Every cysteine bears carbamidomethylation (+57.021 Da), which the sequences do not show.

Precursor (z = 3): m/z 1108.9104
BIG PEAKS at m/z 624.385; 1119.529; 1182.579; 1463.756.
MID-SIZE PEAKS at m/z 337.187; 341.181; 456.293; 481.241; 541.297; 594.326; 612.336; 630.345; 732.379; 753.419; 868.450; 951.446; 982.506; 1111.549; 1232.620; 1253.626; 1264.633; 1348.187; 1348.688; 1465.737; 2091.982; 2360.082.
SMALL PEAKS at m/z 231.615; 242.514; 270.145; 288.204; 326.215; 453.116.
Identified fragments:
y14: 1463.756
y6: 624.385
y11: 1182.579
y13-H2O: 1348.688
y4: 456.293
y10: 1111.549
b7: 630.345
y12: 1253.626
y14++: 732.379
y7: 753.419
y9: 982.506
b6-H2O: 541.297
b7-H2O: 612.336
y26++: 1348.187
y8: 868.450
internal APAP: 337.187
y2: 288.204
b3-H2O: 270.145
Ranked matches:
- SSLSALAPAPAPVEQEAELPLAAENDEPAPALR 90%
Mods: none | Theoretical neutral mass: 3323.6885 Da | Intensity explained: 75% | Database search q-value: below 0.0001 | Protein: Undifferentiated embryonic cell transcription factor 1 (Utf1, Q6J1H4) | Organism: Mus musculus | Neutral mass: 3323.709 Da

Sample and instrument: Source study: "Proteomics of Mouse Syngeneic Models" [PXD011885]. Sample from Mus musculus. Recorded for this sample: strain: F9; tumor type: teratocarcinoma; extract: membrane-enriched fraction. Digestion protease: trypsin. The spectra come from Q Exactive, and fragmentation was by HCD.